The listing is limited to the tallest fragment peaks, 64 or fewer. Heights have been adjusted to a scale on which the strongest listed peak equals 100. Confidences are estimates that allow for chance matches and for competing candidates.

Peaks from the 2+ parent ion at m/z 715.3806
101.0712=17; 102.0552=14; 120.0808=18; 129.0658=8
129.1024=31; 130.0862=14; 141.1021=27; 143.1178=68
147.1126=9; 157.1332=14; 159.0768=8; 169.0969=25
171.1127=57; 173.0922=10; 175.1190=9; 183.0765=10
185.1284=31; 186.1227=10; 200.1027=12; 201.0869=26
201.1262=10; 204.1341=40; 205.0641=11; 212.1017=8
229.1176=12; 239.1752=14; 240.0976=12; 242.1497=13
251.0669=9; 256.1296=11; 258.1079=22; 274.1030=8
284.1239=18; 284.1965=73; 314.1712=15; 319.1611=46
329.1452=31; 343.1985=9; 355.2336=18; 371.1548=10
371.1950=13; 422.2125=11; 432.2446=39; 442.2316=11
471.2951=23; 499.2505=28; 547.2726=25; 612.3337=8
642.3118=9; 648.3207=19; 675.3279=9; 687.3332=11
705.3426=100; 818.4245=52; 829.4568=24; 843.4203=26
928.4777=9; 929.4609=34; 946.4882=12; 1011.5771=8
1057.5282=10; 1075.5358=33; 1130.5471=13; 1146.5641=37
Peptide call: GIIAEQLGTDLD[+57.0215]K [75%]
Precursor neutral mass: 1428.747 Da
Fragment matches: y6+ at 705.34, b3+ at 284.20, a2+ at 143.12, b2+ at 171.11, y7+ at 818.42, y2+ at 319.16, y3+ at 432.24, y10+ at 1146.56, y8-NH3+ at 929.46, y9+ at 1075.54, int AEQ at 329.15, int IA at 185.13, y1-H2O+ at 129.10, int AE at 201.09, y4+ at 547.27, int EQ at 258.11, y5+ at 648.32, b4+ at 355.23, Q immonium at 101.07, int IAE at 314.17, y1-NH3+ at 130.09, E immonium at 102.06, int IA-CO at 157.13, int EQL at 371.20, int QL at 242.15, int DL at 229.12, y8+ at 946.49, int EQ-H2O at 240.10, int IAEQ at 442.23, y6-H2O+ at 687.33, int AE-H2O at 183.08, int AE-CO at 173.09, y8-H2O+ at 928.48, y1+ at 147.11, int GTD at 274.10, b6+ at 612.33, int GT at 159.08

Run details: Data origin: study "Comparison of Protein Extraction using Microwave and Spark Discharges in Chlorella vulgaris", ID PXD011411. The sample derives from Chlorella vulgaris. Sample details: material: whole cells; treatment: spark discharge; extract: pellet; time: directly processed. The peptides come from proteins digested with trypsin. Spectra from Q Exactive, fragmentation method HCD.